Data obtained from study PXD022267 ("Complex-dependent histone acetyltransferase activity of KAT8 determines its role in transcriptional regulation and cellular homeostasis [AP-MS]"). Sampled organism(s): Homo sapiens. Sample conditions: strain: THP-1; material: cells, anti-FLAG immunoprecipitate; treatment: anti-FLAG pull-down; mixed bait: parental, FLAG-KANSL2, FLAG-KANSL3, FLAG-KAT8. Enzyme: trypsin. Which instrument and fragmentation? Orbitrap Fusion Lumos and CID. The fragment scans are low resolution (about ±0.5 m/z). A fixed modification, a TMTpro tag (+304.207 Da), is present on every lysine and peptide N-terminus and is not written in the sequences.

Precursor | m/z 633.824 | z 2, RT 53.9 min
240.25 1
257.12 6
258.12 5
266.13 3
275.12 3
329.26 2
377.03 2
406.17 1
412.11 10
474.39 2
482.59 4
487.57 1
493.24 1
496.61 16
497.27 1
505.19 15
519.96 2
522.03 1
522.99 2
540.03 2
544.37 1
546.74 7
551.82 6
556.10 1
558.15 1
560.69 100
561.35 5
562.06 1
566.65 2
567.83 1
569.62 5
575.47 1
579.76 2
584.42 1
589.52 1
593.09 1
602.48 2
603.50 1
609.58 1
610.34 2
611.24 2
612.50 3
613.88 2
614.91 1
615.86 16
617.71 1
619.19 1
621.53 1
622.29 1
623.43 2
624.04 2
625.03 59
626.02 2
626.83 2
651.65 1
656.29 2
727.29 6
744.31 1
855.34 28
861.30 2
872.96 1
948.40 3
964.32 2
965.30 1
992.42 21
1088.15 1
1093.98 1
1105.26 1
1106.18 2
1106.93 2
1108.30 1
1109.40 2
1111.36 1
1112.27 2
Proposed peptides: {"TSYAQHQQ": 0.99}
PTMs: only the fixed ones
Chemical formula: C48[13C]7H84N14[15N]2O18
Calculated mass: 1265.6325 Da
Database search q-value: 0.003
From protein: Small ribosomal subunit protein eS1 (RPS3A, P61247)
Residues: 153-160
Protein's organism: Homo sapiens
Neutral mass: 1265.633 Da
Stretches of unproven order: T1-Y3
Annotated peaks:
257.12 → y(2)-H2O
275.12 → y(2)
412.11 → y(3)
496.61 → b(6)(2+)
560.69 → b(7)(2+)
611.24 → y(5)
625.03 → precursor-H2O(2+)
727.29 → b(4)
855.34 → b(5)
992.42 → b(6)